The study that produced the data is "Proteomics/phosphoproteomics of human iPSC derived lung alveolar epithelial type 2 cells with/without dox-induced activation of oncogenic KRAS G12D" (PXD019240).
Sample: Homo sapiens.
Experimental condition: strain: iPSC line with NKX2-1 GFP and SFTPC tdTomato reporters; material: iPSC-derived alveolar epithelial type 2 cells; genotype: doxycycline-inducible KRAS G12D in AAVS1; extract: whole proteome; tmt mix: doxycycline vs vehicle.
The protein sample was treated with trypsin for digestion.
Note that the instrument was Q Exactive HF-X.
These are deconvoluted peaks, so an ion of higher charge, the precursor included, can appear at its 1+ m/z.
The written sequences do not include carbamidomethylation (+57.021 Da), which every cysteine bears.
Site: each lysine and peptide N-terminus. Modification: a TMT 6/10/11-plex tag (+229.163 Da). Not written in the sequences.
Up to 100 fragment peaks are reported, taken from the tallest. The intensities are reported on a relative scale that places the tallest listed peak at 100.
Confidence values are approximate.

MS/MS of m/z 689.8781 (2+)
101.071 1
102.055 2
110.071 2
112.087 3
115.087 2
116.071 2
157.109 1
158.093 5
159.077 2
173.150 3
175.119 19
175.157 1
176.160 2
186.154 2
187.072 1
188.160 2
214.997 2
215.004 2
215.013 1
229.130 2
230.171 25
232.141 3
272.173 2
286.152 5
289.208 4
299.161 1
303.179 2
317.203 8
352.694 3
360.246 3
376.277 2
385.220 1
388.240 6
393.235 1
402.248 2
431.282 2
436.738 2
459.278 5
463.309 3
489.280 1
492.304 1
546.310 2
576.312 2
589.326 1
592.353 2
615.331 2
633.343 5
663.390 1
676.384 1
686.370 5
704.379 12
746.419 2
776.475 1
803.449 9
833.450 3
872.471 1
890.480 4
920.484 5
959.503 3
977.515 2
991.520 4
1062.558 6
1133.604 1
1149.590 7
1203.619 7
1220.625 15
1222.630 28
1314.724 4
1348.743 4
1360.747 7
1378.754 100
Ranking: {"SAASSAVSSVGAR": 0.99}
PTMs: only the fixed ones
Elemental formula: C53[13C]4H100N17[15N]O21
Error: +0.1 ppm
Explained intensity: 69%
Cleavages seen: 12 of 12
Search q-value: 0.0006
From protein: Polycystin-2 (PKD2, Q13563)
Organism: Homo sapiens
Annotation: 112.087 is imm(R-NH3), 157.109 is y1-H2O, 158.093 is y1-NH3, 175.119 is y1, 229.130 is y2-NH3, 230.171 is tag ion, 286.152 is y3-NH3, 289.208 is a1, 303.179 is y3, 317.203 is b1, 360.246 is a2, 385.220 is y4-NH3, 388.240 is b2, 402.248 is y4, 431.282 is a3, 459.278 is b3, 489.280 is y5, 546.310 is b4, 576.312 is y6, 615.331 is b5-H2O, 633.343 is b5, 676.384 is a6, 686.370 is b6-H2O, 704.379 is b6, 746.419 is y8, 803.449 is b7, 833.450 is y9, 872.471 is b8-H2O, 890.480 is b8, 920.484 is y10, 959.503 is b9-H2O, 977.515 is b9, 991.520 is y11, 1062.558 is y12, 1133.604 is b11, 1378.754 is prec